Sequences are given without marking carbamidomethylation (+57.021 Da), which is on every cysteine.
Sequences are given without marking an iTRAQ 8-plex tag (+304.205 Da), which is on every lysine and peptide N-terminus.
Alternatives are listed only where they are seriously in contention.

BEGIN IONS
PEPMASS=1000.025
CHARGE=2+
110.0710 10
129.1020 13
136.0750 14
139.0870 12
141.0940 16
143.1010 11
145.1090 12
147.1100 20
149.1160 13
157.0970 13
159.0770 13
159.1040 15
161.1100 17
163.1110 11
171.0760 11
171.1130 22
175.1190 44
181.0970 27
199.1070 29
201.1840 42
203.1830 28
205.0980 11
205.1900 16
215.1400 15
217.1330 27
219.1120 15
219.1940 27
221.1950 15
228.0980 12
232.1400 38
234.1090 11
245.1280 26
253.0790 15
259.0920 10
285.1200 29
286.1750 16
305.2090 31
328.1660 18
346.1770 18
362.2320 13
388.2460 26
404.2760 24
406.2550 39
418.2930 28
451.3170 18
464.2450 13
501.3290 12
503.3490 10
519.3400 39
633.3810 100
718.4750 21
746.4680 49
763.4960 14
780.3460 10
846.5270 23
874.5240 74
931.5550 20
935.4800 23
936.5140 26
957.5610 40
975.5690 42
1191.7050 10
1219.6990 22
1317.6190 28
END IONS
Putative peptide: TLNLQTPFPTFGGSTGG
Confidence: confident
Modifications: only the fixed ones; Monoisotopic mass: 1998.0365 Da; Backbone bonds with an ion: 8 of 16; From protein: Photosystem I reaction center subunit II (psaD, A0A6B9XSC4); Taxon: Phaeodactylum tricornutum; Measured neutral mass: 1998.035 Da; Residues whose order the peaks leave open: P7-F8, P9-S14, T15-G17
Ion assignments: 234.11 y3, 305.21 whole tag, 406.26 b1, 501.33 b2-H2O, 519.34 b2, 633.38 b3, 718.48 a4, 746.47 b4, 780.35 y9, 846.53 a5, 874.52 b5, 957.56 b6-H2O, 975.57 b6, 1219.70 b8

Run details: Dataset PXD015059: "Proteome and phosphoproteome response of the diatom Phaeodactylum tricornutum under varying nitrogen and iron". The origin of the sample is Phaeodactylum tricornutum. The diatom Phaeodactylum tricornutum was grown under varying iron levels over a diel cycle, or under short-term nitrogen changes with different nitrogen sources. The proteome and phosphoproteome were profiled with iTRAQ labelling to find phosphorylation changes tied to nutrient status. Sample details: material: cells. enzyme=trypsin. Instrument = LTQ Orbitrap Velos.